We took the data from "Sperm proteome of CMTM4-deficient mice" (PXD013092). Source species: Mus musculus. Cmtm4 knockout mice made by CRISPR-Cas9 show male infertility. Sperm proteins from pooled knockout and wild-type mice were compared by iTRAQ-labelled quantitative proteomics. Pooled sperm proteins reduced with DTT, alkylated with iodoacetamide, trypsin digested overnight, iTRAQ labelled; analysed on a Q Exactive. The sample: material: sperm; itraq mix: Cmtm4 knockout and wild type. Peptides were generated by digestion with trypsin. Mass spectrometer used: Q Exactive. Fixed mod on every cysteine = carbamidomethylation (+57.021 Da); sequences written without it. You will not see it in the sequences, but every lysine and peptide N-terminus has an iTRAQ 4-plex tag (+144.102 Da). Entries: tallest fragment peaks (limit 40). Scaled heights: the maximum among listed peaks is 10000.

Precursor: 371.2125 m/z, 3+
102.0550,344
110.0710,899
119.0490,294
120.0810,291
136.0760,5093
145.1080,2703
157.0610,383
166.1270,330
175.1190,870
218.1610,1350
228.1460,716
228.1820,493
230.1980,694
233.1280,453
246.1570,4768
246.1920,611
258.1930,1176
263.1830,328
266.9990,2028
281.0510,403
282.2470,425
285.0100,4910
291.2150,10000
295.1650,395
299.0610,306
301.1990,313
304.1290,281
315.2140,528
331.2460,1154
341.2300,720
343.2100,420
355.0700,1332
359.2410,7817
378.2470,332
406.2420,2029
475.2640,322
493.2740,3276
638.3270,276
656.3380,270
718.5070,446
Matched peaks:
136.0760,Imm-Y
145.1080,intact tag
218.1610,a1
246.1570,b1
291.2150,y1
331.2460,a2
341.2300,b2-H2O
359.2410,b2
406.2420,y2
475.2640,y3-H2O
493.2740,y3
638.3270,y4-H2O
656.3380,y4
Assignment: TIPYSDK [99%]
Elemental formula: C45[13C]6H82N10[15N]2O15 | Error: -0.7 ppm | Cleavages seen: 6 of 6 | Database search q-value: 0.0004 | Source protein: MICOS complex subunit Mic60 (Immt, Q8CAQ8) | Residues: 78-84 | Neutral mass: 1110.616 Da | Order taken from the database: none